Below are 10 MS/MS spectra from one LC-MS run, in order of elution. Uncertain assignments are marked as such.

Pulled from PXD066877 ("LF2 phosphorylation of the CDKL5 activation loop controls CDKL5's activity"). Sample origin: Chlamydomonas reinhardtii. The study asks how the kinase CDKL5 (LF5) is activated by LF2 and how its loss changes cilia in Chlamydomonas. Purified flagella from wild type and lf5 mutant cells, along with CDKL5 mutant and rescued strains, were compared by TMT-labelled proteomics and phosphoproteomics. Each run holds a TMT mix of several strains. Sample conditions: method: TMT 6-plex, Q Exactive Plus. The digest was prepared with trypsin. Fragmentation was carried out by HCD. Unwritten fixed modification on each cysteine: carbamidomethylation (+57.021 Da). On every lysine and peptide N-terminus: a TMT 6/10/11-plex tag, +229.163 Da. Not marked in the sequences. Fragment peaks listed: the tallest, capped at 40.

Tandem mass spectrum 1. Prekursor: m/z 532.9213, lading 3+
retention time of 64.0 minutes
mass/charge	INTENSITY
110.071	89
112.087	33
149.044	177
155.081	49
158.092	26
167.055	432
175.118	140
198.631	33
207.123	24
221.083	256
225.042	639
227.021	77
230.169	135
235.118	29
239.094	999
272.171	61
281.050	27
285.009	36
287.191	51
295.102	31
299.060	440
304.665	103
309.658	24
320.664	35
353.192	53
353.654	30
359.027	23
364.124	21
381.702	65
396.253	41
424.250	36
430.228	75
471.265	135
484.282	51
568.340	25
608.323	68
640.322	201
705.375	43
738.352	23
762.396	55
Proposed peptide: GHTDPGPHGS[Phospho]GIR
How sure: 99%
Peak annotations: 110.071 immonium H; 112.087 immonium R-17; 158.092 y1-17; 175.118 y1; 230.169 intact tag; 287.191 b1; 304.665 y6-98^2+; 320.664 b4^2+; 353.192 y7-98^2+; 353.654 y6^2+; 381.702 y8-98^2+; 396.253 a2; 424.250 b2; 430.228 y9-98^2+; 471.265 y5-98; 608.323 y6-98; 640.322 b4; 705.375 y7-98; 762.396 y8-98

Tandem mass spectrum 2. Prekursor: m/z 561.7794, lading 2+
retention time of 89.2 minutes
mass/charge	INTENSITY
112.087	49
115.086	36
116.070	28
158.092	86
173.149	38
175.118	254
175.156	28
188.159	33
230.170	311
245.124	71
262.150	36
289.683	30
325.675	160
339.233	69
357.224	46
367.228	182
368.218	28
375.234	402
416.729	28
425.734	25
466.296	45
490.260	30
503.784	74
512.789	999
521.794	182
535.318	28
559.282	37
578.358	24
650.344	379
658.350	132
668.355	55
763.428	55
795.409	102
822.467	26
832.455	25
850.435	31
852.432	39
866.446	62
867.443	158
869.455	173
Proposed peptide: HVS[Phospho]DLSR
How sure: 99%
Peak annotations: 112.087 immonium R-17; 158.092 y1-17; 175.118 y1; 230.170 intact tag; 245.124 y2-17; 262.150 y2; 325.675 b4-98^2+; 339.233 a1; 357.224 y3-18; 367.228 b1; 375.234 y3; 425.734 b6-98^2+; 466.296 b2; 490.260 y4; 512.789 parent-98^2+; 535.318 b3-98; 559.282 y5-98; 650.344 b4-98; 658.350 y6-98; 763.428 b5-98

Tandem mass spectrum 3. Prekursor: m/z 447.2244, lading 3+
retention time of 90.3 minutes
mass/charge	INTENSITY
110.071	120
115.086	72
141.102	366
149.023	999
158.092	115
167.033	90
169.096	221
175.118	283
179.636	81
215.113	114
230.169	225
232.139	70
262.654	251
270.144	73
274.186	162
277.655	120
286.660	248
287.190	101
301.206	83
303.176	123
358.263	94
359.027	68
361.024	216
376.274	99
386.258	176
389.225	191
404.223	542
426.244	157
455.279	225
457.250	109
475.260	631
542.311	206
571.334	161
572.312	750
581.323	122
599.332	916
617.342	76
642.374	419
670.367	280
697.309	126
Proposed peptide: GVS[Phospho]SGAPATAGR
How sure: 90%
Other contenders: GVSS[Phospho]GAPATAGR, 10%
Peak annotations under the best match: 141.102 AP-28 internal; 158.092 y1-17; 169.096 AP internal; 175.118 y1; 215.113 y2-17; 230.169 intact tag; 232.139 y2; 270.144 PAT internal; 277.655 y6-18^2+; 286.660 y6^2+; 287.190 b1; 303.176 y3; 358.263 a2; 386.258 b2; 404.223 y4; 455.279 b3-98; 457.250 y5-18; 475.260 y5; 542.311 b4-98; 572.312 y6; 599.332 b5-98; 670.367 b6-98; 697.309 b5

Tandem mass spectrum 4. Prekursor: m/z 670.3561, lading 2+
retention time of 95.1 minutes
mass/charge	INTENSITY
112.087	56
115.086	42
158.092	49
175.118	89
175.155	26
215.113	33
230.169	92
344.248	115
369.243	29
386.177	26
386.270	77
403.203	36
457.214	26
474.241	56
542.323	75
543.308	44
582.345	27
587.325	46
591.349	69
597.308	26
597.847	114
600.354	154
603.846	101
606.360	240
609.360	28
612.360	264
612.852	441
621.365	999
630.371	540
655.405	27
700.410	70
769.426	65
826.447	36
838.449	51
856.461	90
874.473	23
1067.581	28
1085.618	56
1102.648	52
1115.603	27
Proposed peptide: RSS[Phospho]LLAGGGGR
How sure: 85%
Other contenders: RS[Phospho]SLLAGGGGR, 10%
Peak annotations under the best match: 112.087 immonium R-17; 158.092 y1-17; 175.118 y1; 215.113 y2-17; 230.169 intact tag; 386.177 y5-17; 386.270 b1; 403.203 y5; 457.214 y6-17; 474.241 y6; 542.323 b3-98; 587.325 y7; 621.365 parent-98^2+; 655.405 b4-98; 700.410 y8; 769.426 y9-98; 856.461 y10-98

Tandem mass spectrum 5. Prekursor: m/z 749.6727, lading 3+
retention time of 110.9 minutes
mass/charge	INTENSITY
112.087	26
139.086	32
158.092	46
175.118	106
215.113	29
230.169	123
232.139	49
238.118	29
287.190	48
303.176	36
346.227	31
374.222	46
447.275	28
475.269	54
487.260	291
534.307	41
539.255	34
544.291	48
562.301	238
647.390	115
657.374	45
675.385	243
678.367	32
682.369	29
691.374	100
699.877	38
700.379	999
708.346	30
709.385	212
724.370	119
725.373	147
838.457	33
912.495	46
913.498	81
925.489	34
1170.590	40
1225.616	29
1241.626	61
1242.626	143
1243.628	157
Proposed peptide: VSGM[Oxidation]GSGSGGGAAQGAAAAS[Phospho]SAGR
How sure: 25%
Other contenders: VSGM[Oxidation]GSGSGGGAAQGAAAASS[Phospho]AGR, 15%; VSGM[Oxidation]GSGS[Phospho]GGGAAQGAAAASSAGR, 10%; VSGM[Oxidation]GS[Phospho]GSGGGAAQGAAAASSAGR, 10%
Peak annotations under the best match: 112.087 immonium R-17; 158.092 y1-17; 175.118 y1; 215.113 y2-17; 230.169 intact tag; 232.139 y2; 303.176 y3; 700.379 b6-64

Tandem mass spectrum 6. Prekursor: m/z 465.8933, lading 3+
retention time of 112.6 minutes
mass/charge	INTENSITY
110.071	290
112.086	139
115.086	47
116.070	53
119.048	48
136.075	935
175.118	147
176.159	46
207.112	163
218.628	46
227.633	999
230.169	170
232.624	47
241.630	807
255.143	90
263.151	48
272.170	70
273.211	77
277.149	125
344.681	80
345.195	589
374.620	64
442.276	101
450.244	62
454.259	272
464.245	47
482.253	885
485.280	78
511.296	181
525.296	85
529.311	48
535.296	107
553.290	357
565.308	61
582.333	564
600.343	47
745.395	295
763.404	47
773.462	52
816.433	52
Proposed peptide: DHAYAS[Phospho]GIRP
How sure: 99%
Peak annotations: 110.071 immonium H; 112.086 immonium R-17; 116.070 y1; 136.075 immonium Y; 230.169 intact tag; 232.624 b2-18^2+; 241.630 b2^2+; 255.143 y2-17; 272.170 y2; 277.149 b3^2+; 345.195 b1; 442.276 y4; 454.259 a2; 464.245 b2-18; 482.253 b2; 511.296 y5-98; 525.296 a3; 553.290 b3; 582.333 y6-98; 745.395 y7-98; 816.433 y8-98

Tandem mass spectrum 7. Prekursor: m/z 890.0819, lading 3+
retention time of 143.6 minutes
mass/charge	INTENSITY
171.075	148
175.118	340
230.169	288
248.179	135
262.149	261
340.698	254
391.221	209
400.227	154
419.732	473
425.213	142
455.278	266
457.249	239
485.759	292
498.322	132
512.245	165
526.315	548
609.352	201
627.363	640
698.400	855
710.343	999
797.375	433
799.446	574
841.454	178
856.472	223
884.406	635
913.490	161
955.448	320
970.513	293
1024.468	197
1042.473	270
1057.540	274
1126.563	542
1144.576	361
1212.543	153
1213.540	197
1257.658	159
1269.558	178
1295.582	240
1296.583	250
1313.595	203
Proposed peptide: GPAATATGGGSSITST[Phospho]SASSPTSYSR
How sure: 40%
Other contenders: GPAATATGGGSSITS[Phospho]TSASSPTSYSR, 30%; GPAATATGGGSSITSTS[Phospho]ASSPTSYSR, 25%
Peak annotations under the best match: 175.118 y1; 230.169 intact tag; 262.149 y2; 425.213 y3; 455.278 b3; 498.322 a4; 512.245 y4; 526.315 b4; 609.352 b5-18; 627.363 b5; 698.400 b6; 710.343 y6; 797.375 y7; 799.446 b7; 856.472 b8; 884.406 y8; 913.490 b9; 955.448 y9; 970.513 b10; 1024.468 y10-18; 1042.473 y10; 1057.540 b11; 1126.563 b12-18; 1144.576 b12; 1212.543 y12-98; 1213.540 y12-98 M+1; 1257.658 b13; 1313.595 y13-98

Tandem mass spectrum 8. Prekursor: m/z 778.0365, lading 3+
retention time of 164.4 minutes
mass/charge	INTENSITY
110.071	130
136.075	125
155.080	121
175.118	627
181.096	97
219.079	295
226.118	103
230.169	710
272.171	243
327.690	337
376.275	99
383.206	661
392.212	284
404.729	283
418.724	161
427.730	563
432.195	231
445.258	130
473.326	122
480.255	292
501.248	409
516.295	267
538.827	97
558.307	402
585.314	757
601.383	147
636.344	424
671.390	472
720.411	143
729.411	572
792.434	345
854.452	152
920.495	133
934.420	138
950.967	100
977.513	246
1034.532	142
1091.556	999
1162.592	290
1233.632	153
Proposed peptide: NTAS[Phospho]PTAM[Oxidation]AAGGGGAGVGVASFR
How sure: 99%
Peak annotations: 175.118 y1; 219.079 AM[Oxidation] internal; 230.169 intact tag; 445.258 b2; 480.255 y4; 516.295 b3; 585.314 b4-98; 636.344 y6; 792.434 y8; 854.452 b7-98; 920.495 y10; 934.420 b7-18; 977.513 y11; 1034.532 y12; 1091.556 y13; 1162.592 y14; 1233.632 y15

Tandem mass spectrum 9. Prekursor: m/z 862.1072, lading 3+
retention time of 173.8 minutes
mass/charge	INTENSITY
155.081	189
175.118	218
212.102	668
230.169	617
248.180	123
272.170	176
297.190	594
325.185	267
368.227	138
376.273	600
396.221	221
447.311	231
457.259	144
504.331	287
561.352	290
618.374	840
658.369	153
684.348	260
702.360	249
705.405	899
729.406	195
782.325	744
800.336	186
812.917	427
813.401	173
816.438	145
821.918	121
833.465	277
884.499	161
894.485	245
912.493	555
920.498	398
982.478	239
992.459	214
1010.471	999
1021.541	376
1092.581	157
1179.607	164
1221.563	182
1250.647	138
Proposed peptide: SS[Phospho]ASGTPLPGGIASATSQSGGGAK
How sure: 55%
Other contenders: SSAS[Phospho]GTPLPGGIASATSQSGGGAK, 25%; S[Phospho]SASGTPLPGGIASATSQSGGGAK, 15%
Peak annotations under the best match: 155.081 PG internal; 212.102 PGG internal; 230.169 intact tag; 325.185 LPGG internal; 376.273 y1; 396.221 PGGIA internal; 447.311 y2; 457.259 b3-98; 504.331 y3; 561.352 y4; 618.374 y5; 702.360 b6-98; 705.405 y6; 782.325 b6-18; 800.336 b6; 816.438 y7-17; 833.465 y7; 912.493 b8-98; 920.498 y8; 982.478 a8; 992.459 b8-18; 1010.471 b8; 1021.541 y9; 1092.581 y10; 1179.607 y11; 1221.563 b11; 1250.647 y12

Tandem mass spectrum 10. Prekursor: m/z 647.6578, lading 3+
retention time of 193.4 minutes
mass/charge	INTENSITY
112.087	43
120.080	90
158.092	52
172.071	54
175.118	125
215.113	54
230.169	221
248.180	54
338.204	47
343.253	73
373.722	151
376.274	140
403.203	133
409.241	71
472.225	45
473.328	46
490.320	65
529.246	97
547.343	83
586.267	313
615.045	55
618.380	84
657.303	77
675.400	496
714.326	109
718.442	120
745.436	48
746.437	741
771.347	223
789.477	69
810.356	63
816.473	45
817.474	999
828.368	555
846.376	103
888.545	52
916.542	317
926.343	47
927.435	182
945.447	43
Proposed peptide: LFGAGAAVVGGGAGGS[Phospho]GGGGR
How sure: 99%
Peak annotations: 112.087 immonium R-17; 120.080 immonium F; 158.092 y1-17; 172.071 GGG internal; 175.118 y1; 215.113 y2-17; 230.169 intact tag; 343.253 b1; 403.203 y5; 472.225 y6-98; 490.320 b2; 529.246 y7-98; 547.343 b3; 586.267 y8-98; 618.380 b4; 657.303 y9-98; 675.400 b5; 714.326 y10-98; 718.442 a6; 746.437 b6; 771.347 y11-98; 789.477 a7; 817.474 b7; 828.368 y12-98; 888.545 a8; 916.542 b8; 926.343 y12; 927.435 y13-98